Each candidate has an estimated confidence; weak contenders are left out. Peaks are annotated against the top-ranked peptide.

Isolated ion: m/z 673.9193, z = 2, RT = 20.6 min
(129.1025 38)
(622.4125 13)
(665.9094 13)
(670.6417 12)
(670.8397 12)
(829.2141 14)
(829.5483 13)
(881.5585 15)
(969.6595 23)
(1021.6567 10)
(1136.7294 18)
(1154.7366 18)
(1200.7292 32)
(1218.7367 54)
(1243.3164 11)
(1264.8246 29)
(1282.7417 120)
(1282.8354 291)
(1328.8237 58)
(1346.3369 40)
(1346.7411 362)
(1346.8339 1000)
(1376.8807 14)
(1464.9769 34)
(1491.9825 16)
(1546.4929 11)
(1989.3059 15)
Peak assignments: 129.1025 y1-18 | 1136.7294 b10-64 | 1154.7366 y10-64 | 1200.7292 b10 | 1218.7367 y10 | 1346.8339 precursor
What it could be:
  KLQTRKM(+15.99)KGLK, low
Neutral mass: 1345.824 Da

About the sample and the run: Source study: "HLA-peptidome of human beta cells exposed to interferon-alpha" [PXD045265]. Species of origin: Homo sapiens. Conditions of this sample: strain: ECN90 beta-cell line; material: pancreatic beta cells; treatment: interferon-alpha; fraction: even HPLC fractions pool. Proteolytic digestion was not part of the sample preparation. Tandem mass spectra were obtained on Q Exactive HF.